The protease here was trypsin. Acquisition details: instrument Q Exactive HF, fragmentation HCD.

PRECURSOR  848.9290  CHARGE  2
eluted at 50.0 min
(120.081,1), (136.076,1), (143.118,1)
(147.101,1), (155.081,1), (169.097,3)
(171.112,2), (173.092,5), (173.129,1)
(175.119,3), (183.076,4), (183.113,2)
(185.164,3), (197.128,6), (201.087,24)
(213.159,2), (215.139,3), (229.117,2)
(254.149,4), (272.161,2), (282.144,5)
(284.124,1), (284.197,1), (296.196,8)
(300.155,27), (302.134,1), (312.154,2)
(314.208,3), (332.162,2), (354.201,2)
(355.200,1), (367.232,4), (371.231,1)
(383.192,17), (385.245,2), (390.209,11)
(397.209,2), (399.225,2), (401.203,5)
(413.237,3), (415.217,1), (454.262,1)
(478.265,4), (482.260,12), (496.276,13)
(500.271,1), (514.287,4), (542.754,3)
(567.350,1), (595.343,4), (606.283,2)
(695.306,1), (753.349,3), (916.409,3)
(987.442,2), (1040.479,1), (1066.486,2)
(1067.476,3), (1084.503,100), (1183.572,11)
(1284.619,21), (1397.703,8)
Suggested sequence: EAVITVPAYFTDSQR
Confidence: confident, 99%
Not ruled out: none close
Modifications: none
Molecular formula: C76H117N19O25
Calculated mass: 1695.8468 Da
Error: -2.0 ppm
Cleavages seen: 11 of 14
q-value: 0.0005
Stretches of unproven order: E1-A2, T11-D12, S13-Q14
Explained peaks: 120.08 (imm F); 136.08 (imm Y); 143.12 (AV-CO internal); 169.10 (PA internal); 171.11 (AV internal); 173.09 (a2+); 175.12 (y1+); 183.08 (b2-H2O+); 185.16 (VI-CO internal); 197.13 (VP internal); 201.09 (b2+); 213.16 (VI internal); 215.14 (IT internal); 272.16 (a3+); 282.14 (b3-H2O+); 284.20 (AVI internal); 296.20 (VIT-H2O internal); 300.16 (b3+); 314.21 (VIT internal); 332.16 (PAY internal); 385.25 (a4+); 390.21 (y3+); 413.24 (b4+); 496.28 (b5-H2O+); 514.29 (b5+); 542.75 (y9++); 595.34 (b6-H2O+); 606.28 (y5+); 695.31 (PAYFTD internal); 753.35 (y6+); 916.41 (y7+); 987.44 (y8+); 1066.49 (y9-H2O+); 1067.48 (y9-NH3+); 1084.50 (y9+); 1183.57 (y10+); 1284.62 (y11+); 1397.70 (y12+)